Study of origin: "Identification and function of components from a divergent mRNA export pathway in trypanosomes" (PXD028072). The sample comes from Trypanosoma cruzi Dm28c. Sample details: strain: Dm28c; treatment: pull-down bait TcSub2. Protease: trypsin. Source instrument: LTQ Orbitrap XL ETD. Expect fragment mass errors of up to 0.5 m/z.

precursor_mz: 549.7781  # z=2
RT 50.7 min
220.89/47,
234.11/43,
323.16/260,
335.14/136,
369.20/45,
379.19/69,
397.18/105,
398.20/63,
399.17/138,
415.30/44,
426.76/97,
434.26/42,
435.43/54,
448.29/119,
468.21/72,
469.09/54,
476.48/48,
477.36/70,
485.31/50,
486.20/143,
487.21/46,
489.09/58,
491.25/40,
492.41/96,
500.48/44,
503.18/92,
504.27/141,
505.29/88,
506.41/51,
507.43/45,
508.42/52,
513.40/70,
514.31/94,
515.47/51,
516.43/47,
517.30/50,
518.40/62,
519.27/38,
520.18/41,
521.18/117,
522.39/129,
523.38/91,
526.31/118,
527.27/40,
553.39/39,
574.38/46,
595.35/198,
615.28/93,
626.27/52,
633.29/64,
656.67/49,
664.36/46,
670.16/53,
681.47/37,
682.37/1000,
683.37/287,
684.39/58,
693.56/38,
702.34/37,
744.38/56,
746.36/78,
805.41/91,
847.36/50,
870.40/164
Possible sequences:
  EVGMSFLTSK, probability 0.99
Modified residues: none
Formula: C48H79N11O16S
Theoretical neutral mass: 1097.5427 Da
Error: -1.0 ppm
Matched intensity: 46%
Bonds covered: 6 of 9
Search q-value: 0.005
Protein match: High mobility group protein (TCDM_04259, V5B1M8)
Observed mass: 1097.542 Da
Stretches of unproven order: E1-V2, G3-M4, S9-K10
Ions assigned:
* 234.11 = y2
* 335.14 = y3
* 448.29 = y4
* 595.35 = y5
* 682.37 = y6
* 870.40 = y8
* 504.27 = b5
* 664.36 = y6-H2O
* 426.76 = y8-H2O++
* 399.17 = b4-H2O
* 486.20 = b5-H2O
* 633.29 = b6-H2O
* 746.36 = b7-H2O
* 847.36 = b8-H2O
* 487.21 = b5-H2O 13C
* 683.37 = y6 13C